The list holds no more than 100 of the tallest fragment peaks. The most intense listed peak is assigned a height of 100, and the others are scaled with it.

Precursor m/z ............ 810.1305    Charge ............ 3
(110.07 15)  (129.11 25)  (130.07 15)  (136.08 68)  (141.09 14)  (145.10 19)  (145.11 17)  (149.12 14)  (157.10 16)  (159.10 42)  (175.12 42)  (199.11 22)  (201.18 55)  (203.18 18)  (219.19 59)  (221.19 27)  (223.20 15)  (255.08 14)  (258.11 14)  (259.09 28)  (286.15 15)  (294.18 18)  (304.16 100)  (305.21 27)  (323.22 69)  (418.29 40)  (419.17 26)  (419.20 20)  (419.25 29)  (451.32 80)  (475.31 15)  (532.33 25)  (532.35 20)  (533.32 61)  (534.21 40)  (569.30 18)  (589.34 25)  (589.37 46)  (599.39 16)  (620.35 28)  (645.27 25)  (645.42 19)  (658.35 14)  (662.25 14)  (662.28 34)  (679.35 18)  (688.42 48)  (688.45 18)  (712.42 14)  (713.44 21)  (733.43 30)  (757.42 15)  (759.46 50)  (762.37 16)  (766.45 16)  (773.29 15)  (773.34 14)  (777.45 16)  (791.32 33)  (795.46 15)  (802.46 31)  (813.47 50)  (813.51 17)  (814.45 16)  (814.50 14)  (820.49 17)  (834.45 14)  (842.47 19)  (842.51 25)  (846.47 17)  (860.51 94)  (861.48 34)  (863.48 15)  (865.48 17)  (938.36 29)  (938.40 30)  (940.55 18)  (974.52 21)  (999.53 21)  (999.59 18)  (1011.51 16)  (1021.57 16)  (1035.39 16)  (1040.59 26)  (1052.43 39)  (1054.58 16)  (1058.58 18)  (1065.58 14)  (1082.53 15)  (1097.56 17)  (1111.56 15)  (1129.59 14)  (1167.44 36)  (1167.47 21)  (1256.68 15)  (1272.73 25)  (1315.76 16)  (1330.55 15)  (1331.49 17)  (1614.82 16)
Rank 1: [iTRAQ8plex]-NIGVATPTLQEWTNFK[iTRAQ8plex] picked at isotope +1 (90%)
Cleavages seen: 11 of 15; Residues whose order the peaks leave open: P7-L9, Q10-E11, N14-F15
Ion assignments: 419.25 (b1), 451.32 (y1), 532.33 (b2), 589.37 (b3), 688.42 (b4), 712.42 (y3), 759.46 (b5), 795.46 (y4-H2O), 813.47 (y4), 842.51 (b6-H2O), 860.51 (b6), 940.55 (b7-NH3), 999.53 (y5), 1040.59 (b8-H2O), 1111.56 (y6-NH3), 1256.68 (y7)

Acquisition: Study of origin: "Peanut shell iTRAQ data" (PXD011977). The biological material was derived from Arachis hypogaea. Recorded for this sample: run type: fraction series; material: shell; extract: high-pH reversed-phase peptide fraction; itraq channels: mixed treatment conditions. Digestion of the proteins employed trypsin. Mass spectrometer used: TripleTOF 5600.